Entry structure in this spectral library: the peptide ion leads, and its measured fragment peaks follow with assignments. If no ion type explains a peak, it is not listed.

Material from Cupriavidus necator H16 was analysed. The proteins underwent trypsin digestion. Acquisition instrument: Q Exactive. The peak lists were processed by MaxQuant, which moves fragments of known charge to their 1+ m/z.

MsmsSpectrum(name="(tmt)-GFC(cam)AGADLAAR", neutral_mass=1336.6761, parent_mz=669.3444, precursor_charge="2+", data=[(112.088, 7, "imm R-NH3"), (120.082, 85, "imm F"), (158.094, 10, "y1-NH3"), (175.120, 36, "y1"), (229.131, 6, "y2-NH3"), (230.172, 40, "cleaved tag"), (287.194, 9, "b1"), (406.268, 6, "a2"), (430.280, 37, "y4"), (434.262, 4, "b2"), (594.293, 7, "b3"), (665.330, 6, "b4"), (722.351, 10, "b5"), (904.433, 5, "y9"), (908.416, 40, "b7"), (1021.497, 6, "b8"), (1051.500, 4, "y10"), (1092.539, 6, "b9"), (1337.687, 100, "p")])
Estimated probability: 0.99

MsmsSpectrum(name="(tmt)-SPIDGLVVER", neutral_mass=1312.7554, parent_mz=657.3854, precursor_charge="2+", data=[(102.056, 4, "imm E"), (112.088, 7, "imm R-NH3"), (158.093, 7, "y1-NH3"), (175.120, 40, "y1"), (230.172, 55, "cleaved tag"), (270.180, 3, "GLV internal"), (287.137, 4, "y2-NH3"), (289.209, 14, "a1"), (304.163, 3, "y2"), (317.204, 21, "b1"), (326.173, 3, "PID internal"), (386.205, 3, "y3-NH3"), (527.340, 3, "b3"), (642.367, 16, "b4"), (672.406, 39, "y6"), (699.390, 15, "b5"), (784.480, 3, "a6"), (787.435, 4, "y7"), (812.472, 14, "b6"), (911.543, 9, "b7"), (997.571, 20, "y9"), (1010.611, 3, "b8"), (1313.768, 100, "p")])
Estimated probability: 0.99

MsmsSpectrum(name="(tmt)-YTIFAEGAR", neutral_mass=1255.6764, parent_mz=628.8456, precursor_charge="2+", data=[(102.056, 8, "imm E"), (112.088, 9, "imm R-NH3"), (120.082, 31, "imm F"), (136.076, 28, "imm Y"), (158.093, 19, "y1-NH3"), (175.120, 43, "y1"), (229.131, 4, "y2-NH3"), (230.171, 88, "cleaved tag"), (258.110, 4, "AEG internal"), (286.152, 7, "y3-NH3"), (303.179, 23, "y3"), (365.240, 10, "a1"), (393.235, 13, "b1"), (494.283, 12, "b2"), (607.369, 17, "b3"), (650.327, 6, "y6"), (754.436, 18, "b4"), (763.414, 5, "y7"), (825.471, 12, "b5"), (864.458, 9, "y8"), (954.516, 6, "b6"), (1011.538, 7, "b7"), (1256.687, 100, "p")])
Estimated probability: 0.99

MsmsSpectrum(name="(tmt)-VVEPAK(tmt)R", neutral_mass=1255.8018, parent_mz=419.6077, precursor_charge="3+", data=[(102.056, 5, "imm E"), (112.088, 3, "imm R-NH3"), (157.109, 1, "y1-H2O"), (158.094, 3, "y1-NH3"), (175.120, 20, "y1"), (230.172, 30, "cleaved tag"), (301.245, 7, "a1"), (329.241, 18, "b1"), (400.314, 2, "a2"), (428.309, 21, "b2"), (515.353, 5, "y2-NH3"), (526.358, 2, "PAK(tmt) internal"), (529.357, 6, "a3"), (586.391, 5, "y3-NH3"), (683.444, 15, "y4-NH3"), (700.471, 75, "y4"), (725.442, 1, "b5"), (812.485, 1, "y5-NH3"), (829.512, 3, "y5"), (928.582, 13, "y6"), (1054.708, 4, "a6"), (1082.703, 7, "b6"), (1256.816, 100, "p")])
Estimated probability: 0.99

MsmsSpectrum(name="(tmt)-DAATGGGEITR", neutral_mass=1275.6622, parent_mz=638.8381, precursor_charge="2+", data=[(102.056, 3, "imm E"), (112.088, 5, "imm R-NH3"), (157.109, 1, "y1-H2O"), (158.093, 5, "y1-NH3"), (175.120, 30, "y1"), (230.171, 21, "cleaved tag"), (259.141, 6, "y2-NH3"), (345.199, 9, "b1"), (388.241, 3, "a2"), (389.252, 4, "y3"), (416.235, 4, "b2"), (487.273, 5, "b3"), (575.318, 2, "y5"), (588.319, 2, "b4"), (630.326, 11, "p-NH3++"), (702.361, 1, "b6"), (759.385, 6, "b7"), (860.430, 3, "a8"), (861.440, 4, "y9"), (888.426, 13, "b8"), (932.482, 14, "y10"), (1001.502, 2, "b9"), (1276.669, 100, "p")])
Estimated probability: 0.99

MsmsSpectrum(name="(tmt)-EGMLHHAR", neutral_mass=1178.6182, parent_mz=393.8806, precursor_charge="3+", data=[(102.056, 3, "imm E"), (104.054, 6, "imm M"), (110.072, 100, "imm H"), (112.088, 9, "imm R-NH3"), (158.093, 8, "y1-NH3"), (175.120, 45, "y1"), (181.109, 3, "HA-CO internal"), (192.112, 11, "y3++"), (209.105, 8, "HA internal"), (229.131, 3, "y2-NH3"), (230.171, 33, "cleaved tag"), (246.157, 15, "y2"), (275.126, 6, "HH internal"), (359.214, 6, "b1"), (366.190, 5, "y3-NH3"), (383.217, 37, "y3"), (416.236, 31, "b2"), (519.278, 37, "a3"), (547.277, 45, "b3"), (660.360, 15, "b4"), (1179.630, 7, "p")])
Estimated probability: 0.99